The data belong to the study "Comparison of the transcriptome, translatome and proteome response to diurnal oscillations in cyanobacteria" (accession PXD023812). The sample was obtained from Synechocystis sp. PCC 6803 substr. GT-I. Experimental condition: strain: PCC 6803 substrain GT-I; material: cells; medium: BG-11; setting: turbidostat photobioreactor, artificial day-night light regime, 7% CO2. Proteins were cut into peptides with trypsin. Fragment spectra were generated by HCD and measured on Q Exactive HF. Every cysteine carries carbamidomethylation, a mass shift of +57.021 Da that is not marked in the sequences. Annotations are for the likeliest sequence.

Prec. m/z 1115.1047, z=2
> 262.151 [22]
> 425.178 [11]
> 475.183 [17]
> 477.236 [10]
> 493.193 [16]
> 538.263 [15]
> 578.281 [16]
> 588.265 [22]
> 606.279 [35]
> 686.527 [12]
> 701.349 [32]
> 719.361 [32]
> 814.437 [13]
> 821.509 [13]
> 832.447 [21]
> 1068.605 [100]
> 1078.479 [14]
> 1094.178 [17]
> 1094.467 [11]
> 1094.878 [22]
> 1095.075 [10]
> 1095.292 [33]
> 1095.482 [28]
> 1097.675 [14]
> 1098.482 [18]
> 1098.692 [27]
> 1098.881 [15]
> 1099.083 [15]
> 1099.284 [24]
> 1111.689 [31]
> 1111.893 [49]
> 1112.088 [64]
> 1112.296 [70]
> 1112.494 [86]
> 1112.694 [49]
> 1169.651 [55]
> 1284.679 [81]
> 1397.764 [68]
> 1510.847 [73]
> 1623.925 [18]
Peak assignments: y2 (262.151) | b4-H2O (475.183) | TFDL internal (477.236) | b4 (493.193) | a5 (578.281) | b5-H2O (588.265) | b5 (606.279) | b6-H2O (701.349) | b6 (719.361) | b7-H2O (814.437) | b7 (832.447) | y10 (1068.605) | y11 (1169.651) | y12 (1284.679) | y13 (1397.764) | y14 (1510.847) | y15 (1623.925)
Leading candidate: ETFDLILIDTPPILGLTDSR
Probability correct: 90%
Elemental formula: C101H165N23O33
Share of listed intensity explained: 49%
Protein: Exopolysaccharide export protein (epsB, P72877)
Protein positions: 662-681